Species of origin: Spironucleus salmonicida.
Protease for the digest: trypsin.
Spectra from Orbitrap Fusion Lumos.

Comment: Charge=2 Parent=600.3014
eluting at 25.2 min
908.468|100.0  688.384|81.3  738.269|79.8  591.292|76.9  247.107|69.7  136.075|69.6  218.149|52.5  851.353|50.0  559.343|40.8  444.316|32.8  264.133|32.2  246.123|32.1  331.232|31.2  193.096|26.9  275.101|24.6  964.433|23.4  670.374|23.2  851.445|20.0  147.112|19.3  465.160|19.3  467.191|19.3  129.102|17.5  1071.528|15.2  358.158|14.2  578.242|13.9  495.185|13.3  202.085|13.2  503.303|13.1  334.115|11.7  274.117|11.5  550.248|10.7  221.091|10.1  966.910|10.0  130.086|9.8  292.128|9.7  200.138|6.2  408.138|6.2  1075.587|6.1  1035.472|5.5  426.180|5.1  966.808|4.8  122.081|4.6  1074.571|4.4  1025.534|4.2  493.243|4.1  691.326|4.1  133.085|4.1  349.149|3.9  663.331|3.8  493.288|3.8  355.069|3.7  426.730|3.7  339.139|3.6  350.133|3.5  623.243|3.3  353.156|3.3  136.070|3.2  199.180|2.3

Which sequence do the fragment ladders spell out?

Charge 2+ and m/z 600.3014 put the neutral mass of the precursor at 1198.588 Da.

y ions: C-terminus first, starting mass water plus a proton (19.018):
y1 147.112: +128.094 = K
y2 218.149: +71.037 = A
y3 331.232: +113.083 = L/I
y4 444.316: +113.084 = L/I
y5 559.343: +115.027 = D
y6 688.384: +129.041 = E
y7 851.445: +163.061 = Y
y8 908.468: +57.023 = G
y9 1071.528: +163.060 = Y
The last y ion falls 128.07 short of MH+, which corresponds to Q

b series, read from the N-terminus, beginning at a proton (1.007):
b2 292.128: +291.121 = a gap (could be Q + Y, in either order)
b3 349.149: +57.021 = G

We match the spectrum to QYGYEDIIAK, calculated mass 1198.587 Da. Note that the steps do not separate L from I.

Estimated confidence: secure, 99%
Peak identities: [(908.47, "y8"), (688.38, "y6"), (738.27, "b6-H2O"), (591.29, "p-H2O++"), (136.08, "Y immonium"), (218.15, "y2"), (851.35, "b7-H2O"), (559.34, "y5"), (444.32, "y4"), (264.13, "a2"), (331.23, "y3"), (193.10, "int YG-CO"), (275.10, "b2-NH3"), (964.43, "b8-H2O"), (670.37, "y6-H2O"), (851.45, "y7"), (147.11, "y1"), (465.16, "int GYED"), (129.10, "y1-H2O"), (1071.53, "y9"), (358.16, "int EDI"), (495.19, "b4-NH3"), (274.12, "b2-H2O"), (221.09, "int YG"), (130.09, "y1-NH3"), (292.13, "b2"), (200.14, "y2-H2O"), (408.14, "int YED"), (1035.47, "b9-H2O"), (349.15, "b3"), (350.13, "int GYE"), (623.24, "b5-H2O")]